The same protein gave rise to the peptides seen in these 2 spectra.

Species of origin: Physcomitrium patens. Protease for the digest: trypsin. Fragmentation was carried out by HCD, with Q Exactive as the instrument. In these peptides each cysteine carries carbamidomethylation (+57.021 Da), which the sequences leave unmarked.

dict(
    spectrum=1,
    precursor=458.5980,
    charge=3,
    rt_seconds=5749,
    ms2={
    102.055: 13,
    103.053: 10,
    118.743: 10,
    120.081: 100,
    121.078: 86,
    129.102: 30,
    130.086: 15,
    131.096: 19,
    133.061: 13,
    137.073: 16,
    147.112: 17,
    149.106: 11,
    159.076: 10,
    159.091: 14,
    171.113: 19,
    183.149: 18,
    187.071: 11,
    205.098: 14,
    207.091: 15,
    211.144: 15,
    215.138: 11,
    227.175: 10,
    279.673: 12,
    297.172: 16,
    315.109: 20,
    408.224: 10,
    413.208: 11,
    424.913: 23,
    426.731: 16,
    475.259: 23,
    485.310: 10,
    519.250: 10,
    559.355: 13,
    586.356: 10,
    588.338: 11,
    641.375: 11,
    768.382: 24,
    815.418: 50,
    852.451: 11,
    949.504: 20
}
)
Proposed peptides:
#1 TPLLPHETPAGLK 99%
Ion assignments:
mz,ion
147.112,y1
485.310,y5
586.356,y6
852.451,y8
426.731,y8^2
949.504,y9
475.259,y9^2
588.338,y11^2
424.913,y12^3
129.102,y1-18
130.086,y1-17
641.375,b6-18
171.113,a2
102.055,immonium E

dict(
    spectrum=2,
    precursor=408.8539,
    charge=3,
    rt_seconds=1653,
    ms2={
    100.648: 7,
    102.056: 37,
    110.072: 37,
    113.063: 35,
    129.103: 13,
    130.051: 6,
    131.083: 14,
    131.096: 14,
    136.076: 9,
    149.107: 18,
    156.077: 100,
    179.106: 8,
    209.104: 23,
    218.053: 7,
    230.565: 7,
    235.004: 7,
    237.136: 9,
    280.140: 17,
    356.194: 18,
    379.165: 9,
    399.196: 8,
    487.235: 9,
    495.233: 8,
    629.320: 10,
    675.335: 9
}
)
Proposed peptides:
#1 AHATNNEMTVH 99%
Ion assignments:
mz,ion
156.077,y1
356.194,y3
487.235,y4
209.104,b2
280.140,b3
495.233,b5
237.136,y2-18
102.056,immonium E
110.072,immonium H

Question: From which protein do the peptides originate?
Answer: Lipoxygenase (LOC112292633, A9U1H4).

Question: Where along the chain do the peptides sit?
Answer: TPLLPHETPAGLK (217-229), AHATNNEMTVH (568-578).

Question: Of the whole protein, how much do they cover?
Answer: The covered part amounts to 24 of 922 residues (3%).